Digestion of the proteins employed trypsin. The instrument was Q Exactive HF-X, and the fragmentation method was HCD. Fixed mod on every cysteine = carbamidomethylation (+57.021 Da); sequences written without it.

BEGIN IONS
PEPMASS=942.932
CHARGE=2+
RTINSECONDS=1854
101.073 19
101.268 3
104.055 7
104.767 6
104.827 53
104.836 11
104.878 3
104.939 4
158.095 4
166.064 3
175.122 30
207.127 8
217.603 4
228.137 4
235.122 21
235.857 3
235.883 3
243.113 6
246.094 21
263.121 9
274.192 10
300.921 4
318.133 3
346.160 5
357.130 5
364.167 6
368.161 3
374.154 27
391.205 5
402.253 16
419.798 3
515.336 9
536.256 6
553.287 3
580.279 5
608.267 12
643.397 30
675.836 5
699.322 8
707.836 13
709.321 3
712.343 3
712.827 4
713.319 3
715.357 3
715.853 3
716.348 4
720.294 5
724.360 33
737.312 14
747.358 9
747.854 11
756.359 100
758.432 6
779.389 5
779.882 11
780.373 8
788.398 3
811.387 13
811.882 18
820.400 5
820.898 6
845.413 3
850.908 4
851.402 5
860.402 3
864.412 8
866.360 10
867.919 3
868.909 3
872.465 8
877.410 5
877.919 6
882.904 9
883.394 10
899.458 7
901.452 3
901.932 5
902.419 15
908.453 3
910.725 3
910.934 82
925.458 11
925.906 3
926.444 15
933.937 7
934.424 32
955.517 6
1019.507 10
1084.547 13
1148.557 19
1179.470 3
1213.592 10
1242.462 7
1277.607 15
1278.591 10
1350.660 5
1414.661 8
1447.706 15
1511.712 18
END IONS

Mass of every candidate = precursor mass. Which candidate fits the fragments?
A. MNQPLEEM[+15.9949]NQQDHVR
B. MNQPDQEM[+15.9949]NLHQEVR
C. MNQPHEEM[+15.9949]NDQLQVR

Option: C; peptide: MNQPHEEM[+15.9949]NDQLQVR. The b and y ions that match come to 10 for A, 9 for B and 19 for C.

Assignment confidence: 99%
Peaks accounted for:
756.36  y12²⁺
910.93  p-CH4SO²⁺
724.36  y12-CH4SO²⁺
934.42  p-NH3²⁺
643.40  y5
175.12  y1
374.15  b3
246.09  b2
235.12  int PH
101.07  imm(Q)
1148.56  y9
1511.71  y12
811.88  y13-NH3²⁺
402.25  y3
1277.61  y10
1447.71  y12-CH4SO
737.31  b6
707.84  y11²⁺
1084.55  y9-CH4SO
811.39  y13-H2O²⁺
608.27  b5
747.85  y12-NH3²⁺
1213.59  y10-CH4SO
866.36  b7
1019.51  y8
274.19  y2
747.36  y12-H2O²⁺
515.34  y4
1414.66  y11
872.47  y7
699.32  y11-NH3²⁺
207.13  int PH-CO
1242.46  b10
933.94  p-H2O²⁺
104.06  imm(M)
243.11  int NQ
877.92  y14²⁺ M+1
364.17  int PHE
758.43  y6
820.90  y13²⁺ M+1
820.40  y13²⁺
1350.66  y11-CH4SO
346.16  a3
357.13  b3-NH3
877.41  y14²⁺
675.84  y11-CH4SO²⁺
720.29  b6-NH3
228.14  int QV
158.10  y1-NH3
709.32  a6
845.41  y14-CH4SO²⁺
868.91  y14-NH3²⁺